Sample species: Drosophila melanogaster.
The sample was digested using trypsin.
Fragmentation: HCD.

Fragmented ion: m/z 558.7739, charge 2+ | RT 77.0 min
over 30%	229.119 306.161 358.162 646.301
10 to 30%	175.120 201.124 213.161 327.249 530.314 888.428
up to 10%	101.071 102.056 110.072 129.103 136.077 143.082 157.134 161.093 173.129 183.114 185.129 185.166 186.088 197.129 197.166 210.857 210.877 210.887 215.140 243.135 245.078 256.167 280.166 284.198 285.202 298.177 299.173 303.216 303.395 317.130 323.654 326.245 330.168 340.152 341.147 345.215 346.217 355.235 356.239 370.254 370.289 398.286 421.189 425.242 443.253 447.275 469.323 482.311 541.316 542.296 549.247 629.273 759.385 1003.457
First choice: LDEIPQDMR - 0.99
Formula: C46H77N13O17S; Theoretical neutral mass: 1115.5281 Da; Error: +4.6 ppm; Bond coverage: 8 of 8; Protein's organism: Drosophila melanogaster; Measured neutral mass: 1115.533 Da; Order taken from the database: none
Identified fragments: y5 at 646.30, b2 at 229.12, b3 at 358.16, y2 at 306.16, a2 at 201.12, y7 at 888.43, y1 at 175.12, int(DE) at 245.08, y6 at 759.39, y8 at 1003.46, Imm-E at 102.06, int(EI-CO) at 215.14, y5++ at 323.65, y5-NH3 at 629.27, a3 at 330.17, int(PQD) at 341.15, y4 at 549.25, int(EI) at 243.14, b3-H2O at 340.15, y3 at 421.19, Imm-Q at 101.07